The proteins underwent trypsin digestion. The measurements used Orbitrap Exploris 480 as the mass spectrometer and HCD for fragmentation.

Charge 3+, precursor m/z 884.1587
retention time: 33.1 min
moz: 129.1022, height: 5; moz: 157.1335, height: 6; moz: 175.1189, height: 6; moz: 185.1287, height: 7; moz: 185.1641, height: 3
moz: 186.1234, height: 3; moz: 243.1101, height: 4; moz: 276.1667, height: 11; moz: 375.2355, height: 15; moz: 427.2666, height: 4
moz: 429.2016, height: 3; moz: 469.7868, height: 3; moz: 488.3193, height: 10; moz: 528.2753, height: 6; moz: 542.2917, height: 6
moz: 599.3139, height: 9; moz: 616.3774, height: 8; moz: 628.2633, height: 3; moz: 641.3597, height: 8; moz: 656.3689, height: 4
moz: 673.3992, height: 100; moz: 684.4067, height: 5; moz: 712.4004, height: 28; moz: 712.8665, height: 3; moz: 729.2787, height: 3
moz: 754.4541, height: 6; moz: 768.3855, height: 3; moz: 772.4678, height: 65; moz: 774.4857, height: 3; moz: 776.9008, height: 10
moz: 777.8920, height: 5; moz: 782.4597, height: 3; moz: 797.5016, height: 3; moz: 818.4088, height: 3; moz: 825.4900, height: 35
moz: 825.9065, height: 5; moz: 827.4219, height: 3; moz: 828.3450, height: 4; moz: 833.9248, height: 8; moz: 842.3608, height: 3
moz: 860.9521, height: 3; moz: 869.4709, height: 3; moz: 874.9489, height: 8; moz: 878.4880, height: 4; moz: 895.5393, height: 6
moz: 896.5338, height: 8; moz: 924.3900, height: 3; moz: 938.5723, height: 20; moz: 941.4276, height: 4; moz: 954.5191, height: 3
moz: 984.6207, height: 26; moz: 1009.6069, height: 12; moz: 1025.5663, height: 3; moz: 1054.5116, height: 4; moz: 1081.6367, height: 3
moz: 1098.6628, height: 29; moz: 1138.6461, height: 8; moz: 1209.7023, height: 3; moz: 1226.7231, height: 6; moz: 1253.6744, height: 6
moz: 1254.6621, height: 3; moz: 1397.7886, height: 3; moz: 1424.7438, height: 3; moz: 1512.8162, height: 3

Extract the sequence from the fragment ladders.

Taking the precursor at m/z 884.1587 with its charge of 3+, we get a neutral mass of 2649.454 Da.

For the y series, read from the C-terminus and start from water plus a proton (19.018):
y1 175.1189: +156.1011 = R
y2 276.1667: +101.0478 = T
y3 375.2355: +99.0688 = V
y4 488.3193: +113.0838 = L/I
y5 616.3774: +128.0581 = Q
y6 673.3992: +57.0218 = G
y7 772.4678: +99.0686 = V
y9 984.6207: +212.1529 = a gap (could be L/I + V, in either order)
y10 1098.6628: +114.0421 = N
y11 1226.7231: +128.0603 = Q
y13 1397.7886: +171.0655 = a gap (could be G + N, in either order)
y14 1512.8162: +115.0276 = D
End of the y ladder to MH+: 1137.65 = an unassigned stretch

b series | from N-terminus | start H+ (1.007):
b2 185.1287: +184.1214 = a gap (could be A + L/I, in either order)
b? 427.2666: +242.1379 = a gap (could be E + L/I, or K + N, in either order)
b? 542.2917: +115.0251 = D
b? 599.3139: +57.0222 = G
b? 712.4004: +113.0865 = L/I
b? 825.4900: +113.0896 = L/I
b? 938.5723: +113.0823 = L/I
b? 1009.6069: +71.0346 = A
b? 1138.6461: +129.0392 = E
b? 1253.6744: +115.0283 = D
b? 1424.7438: +171.0694 = a gap (could be G + N, in either order)

What the steps support is (184.1214 Da)(242.1379 Da)DGLLLAED(171.0694 Da)QN(212.1529 Da)VGQLVTR; they leave the rest open. I and L are not distinguished.

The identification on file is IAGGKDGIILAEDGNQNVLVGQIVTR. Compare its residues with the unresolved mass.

- IA: calculated 184.121, observed 184.1214
- GGK: calculated 242.138, observed 242.1379
- GN: calculated 171.064, observed 171.0694
- VL: calculated 212.152, observed 212.1529
Whole peptide: calculated 2649.445 Da, measured 2649.454.

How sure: very high
Fragment assignments:
  673.3992 y6
  772.4678 y7
  825.4900 b9
  1098.6628 y10
  712.4004 b8
  984.6207 y9
  938.5723 b10
  375.2355 y3
  1009.6069 b11
  276.1667 y2
  776.9008 b16^2
  488.3193 y4
  599.3139 b7
  833.9248 b17^2
  1138.6461 b12
  616.3774 y5
  874.9489 b18-NH3^2
  185.1287 b2
  175.1189 y1
  1226.7231 y11
  1253.6744 b13
  754.4541 y7-H2O
  542.2917 b6
  157.1335 a2
  684.4067 a8
  243.1101 internal NQ
  878.4880 prec-NH3^3
  427.2666 b5
  656.3689 y6-NH3
  1397.7886 y13
  469.7868 b10^2
  768.3855 b16-NH3^2
  1424.7438 b15
  186.1234 internal GK
  1512.8162 y14
  1081.6367 y10-NH3
  429.2016 internal LAED
  712.8665 b15^2
  1209.7023 y11-NH3